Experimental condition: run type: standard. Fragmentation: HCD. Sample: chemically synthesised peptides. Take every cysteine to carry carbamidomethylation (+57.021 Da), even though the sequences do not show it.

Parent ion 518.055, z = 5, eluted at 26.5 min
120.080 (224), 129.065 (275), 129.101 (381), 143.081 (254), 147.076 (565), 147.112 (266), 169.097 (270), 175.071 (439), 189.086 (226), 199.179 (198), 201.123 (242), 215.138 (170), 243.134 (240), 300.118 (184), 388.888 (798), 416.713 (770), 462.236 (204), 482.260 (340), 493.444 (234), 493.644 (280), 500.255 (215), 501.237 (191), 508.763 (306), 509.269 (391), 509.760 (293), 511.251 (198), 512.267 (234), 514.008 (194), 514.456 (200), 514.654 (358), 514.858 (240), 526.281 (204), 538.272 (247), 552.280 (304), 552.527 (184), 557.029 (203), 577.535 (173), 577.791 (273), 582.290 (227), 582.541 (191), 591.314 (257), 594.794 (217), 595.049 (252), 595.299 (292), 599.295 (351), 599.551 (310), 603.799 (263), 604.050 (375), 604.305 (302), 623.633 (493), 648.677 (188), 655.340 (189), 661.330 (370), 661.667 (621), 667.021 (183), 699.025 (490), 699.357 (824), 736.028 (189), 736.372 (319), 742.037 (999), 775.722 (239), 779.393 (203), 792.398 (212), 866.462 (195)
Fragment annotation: a2 at 147.076, b2 at 175.071, y9+++ at 388.888, y7++ at 462.236, p-H2O^5 at 514.456, p-NH3^5 at 514.654, p-NH3^5 isotope at 514.858, y8++ at 526.281, y4 at 538.272, y15+++ at 623.633, y16+++ at 661.330, y16+++ isotope at 661.667, y17+++ at 699.025, y17+++ isotope at 699.357, y18+++ at 742.037, y19+++ at 775.722
Best match: SSSTELLSHYDSDIKEQKPEHR 90%
Theoretical neutral mass: 2585.2358 Da | Matched intensity: 37% | Backbone bonds with an ion: 10 of 21 | Measured neutral mass: 2585.239 Da | Order not fixed by the main ion series: S8-D13, E16-K18, P19-R22